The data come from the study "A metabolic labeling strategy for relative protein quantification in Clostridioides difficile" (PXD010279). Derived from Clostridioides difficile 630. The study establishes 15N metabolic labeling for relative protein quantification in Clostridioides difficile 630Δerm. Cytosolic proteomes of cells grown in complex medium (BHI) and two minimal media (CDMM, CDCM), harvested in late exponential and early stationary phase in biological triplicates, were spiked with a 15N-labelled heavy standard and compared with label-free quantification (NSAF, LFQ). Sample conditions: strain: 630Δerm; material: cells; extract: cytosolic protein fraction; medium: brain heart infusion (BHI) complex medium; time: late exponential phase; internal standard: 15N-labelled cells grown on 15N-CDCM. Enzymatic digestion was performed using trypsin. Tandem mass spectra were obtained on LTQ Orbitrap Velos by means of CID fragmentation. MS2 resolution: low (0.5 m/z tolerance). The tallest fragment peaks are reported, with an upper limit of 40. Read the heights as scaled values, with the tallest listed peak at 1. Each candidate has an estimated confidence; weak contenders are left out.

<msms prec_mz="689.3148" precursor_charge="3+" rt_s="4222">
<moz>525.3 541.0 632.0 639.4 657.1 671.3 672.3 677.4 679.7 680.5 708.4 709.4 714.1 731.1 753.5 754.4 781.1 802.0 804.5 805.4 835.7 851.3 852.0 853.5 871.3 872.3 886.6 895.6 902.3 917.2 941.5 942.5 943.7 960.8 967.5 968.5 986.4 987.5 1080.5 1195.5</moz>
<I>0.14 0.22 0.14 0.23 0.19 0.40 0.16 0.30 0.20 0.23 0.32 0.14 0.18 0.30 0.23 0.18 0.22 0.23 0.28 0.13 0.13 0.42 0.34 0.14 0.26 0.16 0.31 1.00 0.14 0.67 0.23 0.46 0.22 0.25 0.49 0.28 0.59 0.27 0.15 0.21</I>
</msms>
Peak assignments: 708.4 -> y6, 871.3 -> y7 +Y, 986.4 -> y8 +D, 632.0 -> y10++ +YL, 895.6 -> y15++, 804.5 -> b7, 967.5 -> b8 +Y, 1080.5 -> b9 +L, 541.0 -> b9++, 1195.5 -> b10 +D, 679.7 -> b11++ +Y, 802.0 -> b13++ +DE, 851.3 -> b14++ +V, 917.2 -> b15++ +M, 960.8 -> b16++ +S, 886.6 -> y15-H2O++, 709.4 -> y6 iso1, 805.4 -> b7 iso1, 872.3 -> y7 iso1, 968.5 -> b8 iso1, 987.5 -> y8 iso1
Best candidate: FEPITSEYLDYDEVMSK, 90%
Formula: C93H136N18O33S; Theoretical neutral mass: 2064.9238 Da; Precursor error: -0.6 ppm; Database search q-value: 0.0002; Precursor neutral mass: 2064.923 Da; Residues whose order the peaks leave open: F1-E2, P3-E7, D12-E13